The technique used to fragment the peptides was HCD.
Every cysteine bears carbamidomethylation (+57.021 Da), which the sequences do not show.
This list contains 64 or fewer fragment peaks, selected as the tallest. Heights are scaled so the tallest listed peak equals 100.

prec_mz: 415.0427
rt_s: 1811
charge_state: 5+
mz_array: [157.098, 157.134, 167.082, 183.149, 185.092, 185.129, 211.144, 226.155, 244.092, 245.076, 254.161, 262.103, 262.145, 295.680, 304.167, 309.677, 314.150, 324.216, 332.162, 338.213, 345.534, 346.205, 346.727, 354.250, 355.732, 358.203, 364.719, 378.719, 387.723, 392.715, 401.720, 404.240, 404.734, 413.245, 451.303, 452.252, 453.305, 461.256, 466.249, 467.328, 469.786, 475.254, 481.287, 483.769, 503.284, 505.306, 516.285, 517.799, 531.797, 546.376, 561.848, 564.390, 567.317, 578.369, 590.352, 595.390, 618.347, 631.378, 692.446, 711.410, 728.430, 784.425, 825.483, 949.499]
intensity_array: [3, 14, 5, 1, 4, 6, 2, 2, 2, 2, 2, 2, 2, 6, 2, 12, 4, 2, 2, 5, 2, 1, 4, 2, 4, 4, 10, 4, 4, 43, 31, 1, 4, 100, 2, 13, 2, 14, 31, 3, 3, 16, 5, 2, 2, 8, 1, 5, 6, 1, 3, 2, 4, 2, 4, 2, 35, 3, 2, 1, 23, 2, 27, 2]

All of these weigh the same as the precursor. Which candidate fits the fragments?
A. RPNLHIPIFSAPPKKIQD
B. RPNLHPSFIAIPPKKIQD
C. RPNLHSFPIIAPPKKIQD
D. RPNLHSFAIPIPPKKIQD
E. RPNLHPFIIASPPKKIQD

Option: B; peptide: RPNLHPSFIAIPPKKIQD.

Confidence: confident
Peak identities: 262.10 [y2 +QD], 503.28 [y4 +KI], 631.38 [y5 +K], 728.43 [y6 +P], 364.72 [y6^2], 825.48 [y7 +P], 413.25 [y7^2], 469.79 [y8^2 +I], 505.31 [y9^2 +A], 561.85 [y10^2 +I], 254.16 [b2 +RP], 481.29 [b4 +NL], 618.35 [b5 +H], 309.68 [b5^2], 358.20 [b6^2 +P], 401.72 [b7^2 +S], 949.50 [b8 +F], 475.25 [b8^2], 531.80 [b9^2 +I], 567.32 [b10^2 +A], 244.09 [y2-H2O], 245.08 [y2-NH3], 711.41 [y6-NH3], 404.24 [y7-H2O^2], 404.73 [y7-NH3^2], 784.43 [b7-H2O], 392.72 [b7-H2O^2], 466.25 [b8-H2O^2], 590.35 [a5], 157.10 [int. PS-CO], 157.13 [int. IA-CO], 167.08 [int. PS-H2O], 183.15 [int. IP-CO], 185.09 [int. PS], 185.13 [int. IA], 211.14 [int. IP], 226.16 [int. PK], 314.15 [int. PSF-H2O], 332.16 [int. PSF], 354.25 [int. PKK], 451.30 [int. PPKK], 516.29 [int. PSFIA], 564.39 [int. PPKKI], 595.39 [int. PKKIQ], 692.45 [int. PPKKIQ]